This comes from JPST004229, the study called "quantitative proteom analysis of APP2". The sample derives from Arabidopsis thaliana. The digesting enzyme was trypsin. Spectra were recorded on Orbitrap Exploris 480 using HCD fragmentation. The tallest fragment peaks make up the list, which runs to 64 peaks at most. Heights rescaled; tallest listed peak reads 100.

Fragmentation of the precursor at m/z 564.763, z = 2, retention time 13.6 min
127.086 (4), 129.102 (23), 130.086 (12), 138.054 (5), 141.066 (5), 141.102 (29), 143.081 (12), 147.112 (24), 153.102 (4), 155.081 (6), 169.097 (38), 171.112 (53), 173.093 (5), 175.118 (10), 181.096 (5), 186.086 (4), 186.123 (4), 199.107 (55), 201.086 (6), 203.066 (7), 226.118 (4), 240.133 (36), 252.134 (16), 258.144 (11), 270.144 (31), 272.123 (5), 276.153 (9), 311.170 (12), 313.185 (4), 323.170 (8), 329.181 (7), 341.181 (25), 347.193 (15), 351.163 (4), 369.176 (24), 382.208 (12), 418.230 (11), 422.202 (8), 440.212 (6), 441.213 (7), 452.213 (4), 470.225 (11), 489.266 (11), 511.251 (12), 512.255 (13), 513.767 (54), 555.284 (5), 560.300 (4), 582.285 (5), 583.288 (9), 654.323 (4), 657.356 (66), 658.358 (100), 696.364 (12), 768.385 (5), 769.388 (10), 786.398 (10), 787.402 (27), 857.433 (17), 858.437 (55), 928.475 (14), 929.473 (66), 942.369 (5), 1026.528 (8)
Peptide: SDETPTPEPR
Confidence: highly likely
Next best: -
Mods: none | Intensity explained: 3% | Cleavages seen: 3 of 9 | Precursor neutral mass: 1127.511 Da
Peak labels:
127.086 4 ?
129.102 23 ?
130.086 12 ?
138.054 5 ?
141.066 5 ?
141.102 29 ?
143.081 12 ?
147.112 24 ?
153.102 4 ?
155.081 6 ?
169.097 38 ?
171.112 53 ?
173.093 5 ?
175.118 10 y1
181.096 5 ?
186.086 4 ?
186.123 4 ?
199.107 55 ?
201.086 6 ?
203.066 7 b2
226.118 4 ?
240.133 36 ?
252.134 16 ?
258.144 11 ?
270.144 31 ?
272.123 5 ?
276.153 9 ?
311.170 12 ?
313.185 4 ?
323.170 8 ?
329.181 7 ?
341.181 25 ?
347.193 15 ?
351.163 4 ?
369.176 24 ?
382.208 12 ?
418.230 11 ?
422.202 8 ?
440.212 6 ?
441.213 7 ?
452.213 4 ?
470.225 11 ?
489.266 11 ?
511.251 12 ?
512.255 13 ?
513.767 54 ?
555.284 5 ?
560.300 4 ?
582.285 5 y5-NH3
583.288 9 ?
654.323 4 ?
657.356 66 ?
658.358 100 ?
696.364 12 y6
768.385 5 ?
769.388 10 ?
786.398 10 ?
787.402 27 ?
857.433 17 ?
858.437 55 ?
928.475 14 ?
929.473 66 ?
942.369 5 ?
1026.528 8 ?
Probable co-eluting peptide: TPAAEPAAAAEK (2+), giving 147.112 is y1; 199.107 is b2; 270.144 is b3; 276.153 is y2; 341.181 is b4; 347.193 is y3; 418.230 is y4; 470.225 is b5; 489.266 is y5; 560.300 is y6; 657.356 is y7; 786.398 is y8; 857.433 is y9; 928.475 is y10